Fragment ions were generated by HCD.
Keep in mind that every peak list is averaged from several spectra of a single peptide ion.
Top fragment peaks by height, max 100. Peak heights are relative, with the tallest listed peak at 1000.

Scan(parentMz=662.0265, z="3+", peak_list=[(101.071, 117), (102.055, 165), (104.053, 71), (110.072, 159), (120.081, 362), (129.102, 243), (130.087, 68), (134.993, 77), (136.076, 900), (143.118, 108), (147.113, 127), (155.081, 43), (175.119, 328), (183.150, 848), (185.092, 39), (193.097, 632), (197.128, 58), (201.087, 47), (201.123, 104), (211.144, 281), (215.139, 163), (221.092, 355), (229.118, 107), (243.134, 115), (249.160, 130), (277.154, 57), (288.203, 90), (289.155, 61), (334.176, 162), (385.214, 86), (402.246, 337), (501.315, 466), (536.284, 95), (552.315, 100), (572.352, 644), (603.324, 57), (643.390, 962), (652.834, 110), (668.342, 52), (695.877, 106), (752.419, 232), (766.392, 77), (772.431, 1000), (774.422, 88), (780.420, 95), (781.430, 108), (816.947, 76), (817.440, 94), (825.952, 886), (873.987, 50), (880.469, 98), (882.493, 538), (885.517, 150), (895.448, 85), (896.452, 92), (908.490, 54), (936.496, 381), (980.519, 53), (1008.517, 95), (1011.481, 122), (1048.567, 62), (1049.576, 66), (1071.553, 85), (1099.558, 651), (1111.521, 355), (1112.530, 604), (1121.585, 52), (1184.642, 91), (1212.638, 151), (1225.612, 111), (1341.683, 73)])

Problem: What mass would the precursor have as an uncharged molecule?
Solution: 1983.058 Da, the result of (m/z minus 1.00728) times 3.

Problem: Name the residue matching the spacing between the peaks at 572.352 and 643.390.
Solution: Subtraction gives 71.038, which matches the residue mass of alanine (A) (71.037).

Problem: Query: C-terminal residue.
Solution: R = arginine.

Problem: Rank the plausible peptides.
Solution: GYIFLRGEYIEAAVNLR (confidence 0.99)

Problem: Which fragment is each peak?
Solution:
ion	m/z
Imm-E	102.055
Imm-F	120.081
Imm-Y	136.076
y1+	175.119
a2+	193.097
int. EA	201.087
int. IE-CO	215.139
b2+	221.092
int. IE	243.134
int. YI-CO	249.160
int. YI	277.154
y2+	288.203
b3+	334.176
int. IEAA	385.214
y3+	402.246
y4+	501.315
y5+	572.352
y6+	643.390
y12++	695.877
y13++	752.419
y7+	772.431
y14-H2O++	816.947
y14-NH3++	817.440
y14++	825.952
y15-NH3++	873.987
y15++	882.493
y8+	885.517
a8+	908.490
b8+	936.496
a9+	1071.553
b9+	1099.558
a10+	1184.642
b10+	1212.638
b11+	1341.683